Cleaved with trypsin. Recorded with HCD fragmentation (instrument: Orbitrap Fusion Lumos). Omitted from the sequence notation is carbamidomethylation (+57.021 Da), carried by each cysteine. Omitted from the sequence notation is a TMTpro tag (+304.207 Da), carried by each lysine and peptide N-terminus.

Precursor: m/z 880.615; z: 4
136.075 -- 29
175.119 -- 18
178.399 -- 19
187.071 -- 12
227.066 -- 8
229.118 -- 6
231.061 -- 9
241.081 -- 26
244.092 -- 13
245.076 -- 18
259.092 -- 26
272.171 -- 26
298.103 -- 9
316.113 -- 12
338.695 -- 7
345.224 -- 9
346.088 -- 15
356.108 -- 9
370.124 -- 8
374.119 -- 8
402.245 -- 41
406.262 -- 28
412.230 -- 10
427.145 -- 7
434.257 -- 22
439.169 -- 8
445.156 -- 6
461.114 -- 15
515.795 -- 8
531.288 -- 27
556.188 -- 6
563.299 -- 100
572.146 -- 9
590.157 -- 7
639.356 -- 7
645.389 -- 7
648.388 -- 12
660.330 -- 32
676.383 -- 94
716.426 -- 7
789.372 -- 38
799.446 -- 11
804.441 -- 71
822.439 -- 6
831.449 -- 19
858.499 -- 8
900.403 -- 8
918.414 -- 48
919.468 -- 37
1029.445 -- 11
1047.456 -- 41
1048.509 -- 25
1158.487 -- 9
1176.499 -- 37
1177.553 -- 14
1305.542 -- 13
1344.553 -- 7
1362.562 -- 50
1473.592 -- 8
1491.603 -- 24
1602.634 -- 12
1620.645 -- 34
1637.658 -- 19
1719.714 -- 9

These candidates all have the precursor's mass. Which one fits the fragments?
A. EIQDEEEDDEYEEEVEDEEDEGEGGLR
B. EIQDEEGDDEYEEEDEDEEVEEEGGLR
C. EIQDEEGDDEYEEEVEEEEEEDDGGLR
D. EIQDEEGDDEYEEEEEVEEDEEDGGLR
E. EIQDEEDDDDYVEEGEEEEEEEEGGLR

EIQDEEDDDDYVEEGEEEEEEEEGGLR, choice E.

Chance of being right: 98%
Peak assignments:
ion	m/z
y8	918.414
y9	1047.456
y4	402.245
y7	789.372
y10	1176.499
b5	919.468
y14	1620.645
y6	660.330
imm. Y	136.075
a1	406.262
y5	531.288
internal EE-H2O	241.081
internal EE	259.092
b6	1048.509
y13	1491.603
b1	434.257
internal DE	245.076
y1	175.119
internal DDD	346.088
internal DDDD	461.114
internal QD	244.092
y11	1305.542
y14-H2O	1602.634
internal EG	187.071
internal EEG	316.113
y9-H2O	1029.445
internal DD	231.061
y3	345.224
y10-H2O	1158.487
internal DEE-H2O	356.108
internal EEG-H2O	298.103
internal DE-H2O	227.066
internal DEE	374.119
y8-H2O	900.403
y13-H2O	1473.592
internal VE	229.118
internal EEGE	445.156